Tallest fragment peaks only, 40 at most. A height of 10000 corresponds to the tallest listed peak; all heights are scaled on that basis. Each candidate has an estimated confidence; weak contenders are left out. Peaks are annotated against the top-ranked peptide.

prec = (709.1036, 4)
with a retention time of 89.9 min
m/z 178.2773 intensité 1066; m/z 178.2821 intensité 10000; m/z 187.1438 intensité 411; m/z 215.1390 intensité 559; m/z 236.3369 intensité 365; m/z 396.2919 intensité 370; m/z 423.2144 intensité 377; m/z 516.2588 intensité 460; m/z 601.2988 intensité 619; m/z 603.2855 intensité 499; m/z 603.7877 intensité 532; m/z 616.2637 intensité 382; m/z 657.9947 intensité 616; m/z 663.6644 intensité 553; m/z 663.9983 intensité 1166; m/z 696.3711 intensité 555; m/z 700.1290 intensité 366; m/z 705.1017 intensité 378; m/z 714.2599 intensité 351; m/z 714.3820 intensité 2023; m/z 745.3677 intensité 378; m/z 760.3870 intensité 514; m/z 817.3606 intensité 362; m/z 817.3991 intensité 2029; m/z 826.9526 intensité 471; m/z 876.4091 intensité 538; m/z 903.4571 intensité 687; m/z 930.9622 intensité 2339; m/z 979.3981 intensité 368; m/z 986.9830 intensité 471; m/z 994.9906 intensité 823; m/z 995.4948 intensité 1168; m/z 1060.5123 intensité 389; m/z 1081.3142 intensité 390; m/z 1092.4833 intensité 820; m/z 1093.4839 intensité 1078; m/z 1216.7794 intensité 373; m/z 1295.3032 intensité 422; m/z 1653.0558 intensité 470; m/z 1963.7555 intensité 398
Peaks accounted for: 516.2588 y4+ | 876.4091 y8+ | 1092.4833 y10+ | 603.2855 y11++ | 817.3991 y15++ | 930.9622 y18++ | 994.9906 y19++ | 663.6644 y19+++ | 1060.5123 y20++ | 215.1390 b2+ | 601.2988 b5+ | 714.3820 b6+ | 696.3711 b6-H2O+ | 187.1438 a2+ | 603.7877 y11++ isotope | 663.9983 y19+++ isotope | 995.4948 y19++ isotope | 1093.4839 y10+ isotope
Proposed peptide: LTAWELMQGGIDVTLITDSMAAHTMK, high
PTMs: none | Backbone bonds with an ion: 10 of 25 | Protein's organism: Bacillus subtilis | Observed mass: 2832.385 Da

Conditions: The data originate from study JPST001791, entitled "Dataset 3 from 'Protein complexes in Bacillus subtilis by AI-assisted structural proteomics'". Organism: Bacillus subtilis subsp. subtilis str. 168. Cells crosslinked in suspension with DSSO, lysed; soluble proteome fractionated by protein SEC into pools; tryptic digestion; crosslinked peptides enriched by SCX and separated by peptide SEC; Orbitrap Fusion Lumos or Q Exactive HF LC-MS/MS. Recorded for this sample: strain: 168; material: cells, soluble proteome; treatment: in-cell crosslinking with DSSO; extract: crosslinked peptides enriched by cation exchange and size exclusion chromatography. Peptides were produced with trypsin as the protease. Acquisition instrument: Orbitrap Fusion Lumos.